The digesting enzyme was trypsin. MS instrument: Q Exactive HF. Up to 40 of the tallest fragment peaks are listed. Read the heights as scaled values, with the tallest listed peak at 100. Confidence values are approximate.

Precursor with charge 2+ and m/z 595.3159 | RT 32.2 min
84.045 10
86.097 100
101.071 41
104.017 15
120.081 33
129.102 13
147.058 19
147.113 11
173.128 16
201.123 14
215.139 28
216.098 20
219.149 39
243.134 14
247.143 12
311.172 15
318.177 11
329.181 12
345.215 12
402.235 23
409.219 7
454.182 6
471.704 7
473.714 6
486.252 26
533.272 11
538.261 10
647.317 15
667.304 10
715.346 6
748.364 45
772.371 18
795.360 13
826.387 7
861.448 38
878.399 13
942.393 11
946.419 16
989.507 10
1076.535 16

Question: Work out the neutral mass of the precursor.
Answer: With 1.00728 as the proton mass, (m/z − 1.00728) × 2 = 1188.617 Da.

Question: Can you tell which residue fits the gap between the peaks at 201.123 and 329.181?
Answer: gap=128.058; residue=glutamine (Q); residue mass=128.059

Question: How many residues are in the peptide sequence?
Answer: The peptide has 11 residues.

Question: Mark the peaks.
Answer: y(1) +K at 147.113, y(3) +PT at 345.215, y(4) +G at 402.235, y(5) +M at 533.272, y(6) +N at 647.317, y(7) +T at 748.364, y(8) +L at 861.448, y(9) +Q at 989.507, y(10) +S at 1076.535, b(2) +IS at 201.123, b(3) +Q at 329.181, y(1)-H2O at 129.102, y(9)-H2O++ at 486.252, b(3)-H2O at 311.172, a(2) at 173.128, int LT at 215.139, int SQ at 216.098, imm Q-NH3 at 84.045, imm L/I at 86.097, imm Q at 101.071

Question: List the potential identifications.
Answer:
- ISQLTNMGPTK, 99%
Likely co-fragmented peptide: FVM[Oxidation]QEEFSR (2+, m/z 594.77): b(2) at 247.143, y(3) at 409.219, y(4) at 538.261, y(5) at 667.304, y(6) at 795.360, y(7) at 942.393